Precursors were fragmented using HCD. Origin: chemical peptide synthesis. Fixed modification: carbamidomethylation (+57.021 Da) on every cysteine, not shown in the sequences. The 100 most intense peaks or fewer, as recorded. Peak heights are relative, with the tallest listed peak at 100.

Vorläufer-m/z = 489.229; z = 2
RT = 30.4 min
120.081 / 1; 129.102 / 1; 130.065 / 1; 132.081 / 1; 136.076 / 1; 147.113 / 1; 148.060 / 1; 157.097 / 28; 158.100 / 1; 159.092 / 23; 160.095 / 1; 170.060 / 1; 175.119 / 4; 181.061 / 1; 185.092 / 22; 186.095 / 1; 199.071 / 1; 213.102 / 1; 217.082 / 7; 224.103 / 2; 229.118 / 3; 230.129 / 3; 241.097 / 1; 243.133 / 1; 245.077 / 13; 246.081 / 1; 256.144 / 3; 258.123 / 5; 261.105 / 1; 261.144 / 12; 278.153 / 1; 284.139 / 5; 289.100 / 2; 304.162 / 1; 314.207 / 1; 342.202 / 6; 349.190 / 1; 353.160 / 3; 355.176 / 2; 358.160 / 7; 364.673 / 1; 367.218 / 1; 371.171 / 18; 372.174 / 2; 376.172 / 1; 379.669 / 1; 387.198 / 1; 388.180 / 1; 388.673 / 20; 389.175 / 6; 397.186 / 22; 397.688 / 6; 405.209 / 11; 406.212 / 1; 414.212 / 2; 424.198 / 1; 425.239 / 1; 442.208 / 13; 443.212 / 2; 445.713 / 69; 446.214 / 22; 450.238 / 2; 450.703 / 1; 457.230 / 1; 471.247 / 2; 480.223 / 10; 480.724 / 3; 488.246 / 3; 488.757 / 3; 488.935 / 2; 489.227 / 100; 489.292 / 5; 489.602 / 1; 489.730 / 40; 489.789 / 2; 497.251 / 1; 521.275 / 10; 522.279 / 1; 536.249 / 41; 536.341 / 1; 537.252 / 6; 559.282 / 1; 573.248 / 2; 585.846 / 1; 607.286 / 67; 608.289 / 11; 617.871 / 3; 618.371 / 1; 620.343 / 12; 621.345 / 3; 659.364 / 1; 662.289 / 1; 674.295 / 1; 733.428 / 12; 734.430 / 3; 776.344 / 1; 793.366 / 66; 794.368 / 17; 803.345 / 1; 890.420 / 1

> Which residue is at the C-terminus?
It is arginine (R).

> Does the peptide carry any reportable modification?
Nope.

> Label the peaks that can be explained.
- a2, 157.097
- a2 M+1, 158.100
- imm(W), 159.092
- imm(W) M+1, 160.095
- y1, 175.119
- b2, 185.092
- b2 M+1, 186.095
- internal WA-CO, 230.129
- internal PW-CO, 256.144
- internal WA, 258.123
- internal PW, 284.139
- y2, 304.162
- b3-H2O, 353.160
- internal PWA, 355.176
- b3, 371.171
- b3 M+1, 372.174
- y3-H2O, 387.198
- y3-NH3, 388.180
- y6-NH3++, 388.673
- y6-NH3++ M+1, 389.175
- y6++, 397.186
- y6++ M+1, 397.688
- y3, 405.209
- y3 M+1, 406.212
- a4, 414.212
- b4-H2O, 424.198
- b4, 442.208
- b4 M+1, 443.212
- y7++, 445.713
- y7++ M+1, 446.214
- precursor-H2O++, 480.223
- precursor-H2O++ M+1, 480.724
- precursor++, 489.227
- precursor++ M+1, 489.730
- y4, 536.249
- y4 M+1, 537.252
- b5, 573.248
- y5, 607.286
- y5 M+1, 608.289
- b6, 674.295
- y6-NH3, 776.344
- y6, 793.366
- y6 M+1, 794.368
- b7, 803.345
- y7, 890.420

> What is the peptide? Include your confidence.
1. SPWAMTER 0.99